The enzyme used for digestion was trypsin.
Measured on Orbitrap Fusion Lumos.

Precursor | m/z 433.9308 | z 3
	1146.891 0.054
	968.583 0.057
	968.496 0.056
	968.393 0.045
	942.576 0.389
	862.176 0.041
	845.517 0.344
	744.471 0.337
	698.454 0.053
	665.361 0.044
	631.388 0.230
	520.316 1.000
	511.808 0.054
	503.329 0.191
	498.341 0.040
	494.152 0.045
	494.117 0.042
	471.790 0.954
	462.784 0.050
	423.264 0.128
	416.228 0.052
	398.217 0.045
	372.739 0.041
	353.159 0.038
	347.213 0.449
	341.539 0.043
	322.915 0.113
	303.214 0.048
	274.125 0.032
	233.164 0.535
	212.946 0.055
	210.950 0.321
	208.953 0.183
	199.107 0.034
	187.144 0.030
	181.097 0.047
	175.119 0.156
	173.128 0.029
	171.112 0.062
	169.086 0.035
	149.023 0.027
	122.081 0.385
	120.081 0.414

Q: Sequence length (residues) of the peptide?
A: 11 residues in total.

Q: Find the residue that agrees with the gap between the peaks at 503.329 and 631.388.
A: Peak-to-peak difference 128.059; matches glutamine (Q), residue mass 128.059.

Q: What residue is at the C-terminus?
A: Residue: arginine (R).

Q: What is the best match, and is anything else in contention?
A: FIPPTIQSLKR
Chance of being right: 0.99

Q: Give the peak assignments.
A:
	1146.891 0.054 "unassigned"
	968.583 0.057 "unassigned"
	968.496 0.056 "unassigned"
	968.393 0.045 "unassigned"
	942.576 0.389 "y8+"
	862.176 0.041 "unassigned"
	845.517 0.344 "y7+"
	744.471 0.337 "y6+"
	698.454 0.053 "unassigned"
	665.361 0.044 "unassigned"
	631.388 0.230 "y5+"
	520.316 1.000 "y9++"
	511.808 0.054 "unassigned"
	503.329 0.191 "y4+"
	498.341 0.040 "unassigned"
	494.152 0.045 "unassigned"
	494.117 0.042 "unassigned"
	471.790 0.954 "y8++"
	462.784 0.050 "y8-H2O++"
	423.264 0.128 "y7++"
	416.228 0.052 "unassigned"
	398.217 0.045 "unassigned"
	372.739 0.041 "y6++"
	353.159 0.038 "unassigned"
	347.213 0.449 "y9+++"
	341.539 0.043 "unassigned"
	322.915 0.113 "unassigned"
	303.214 0.048 "y2+"
	274.125 0.032 "unassigned"
	233.164 0.535 "a2+"
	212.946 0.055 "unassigned"
	210.950 0.321 "unassigned"
	208.953 0.183 "unassigned"
	199.107 0.034 "internal-PT"
	187.144 0.030 "unassigned"
	181.097 0.047 "internal-PT-H2O"
	175.119 0.156 "y1+"
	173.128 0.029 "unassigned"
	171.112 0.062 "internal-PT-CO"
	169.086 0.035 "unassigned"
	149.023 0.027 "unassigned"
	122.081 0.385 "unassigned"
	120.081 0.414 "imm F"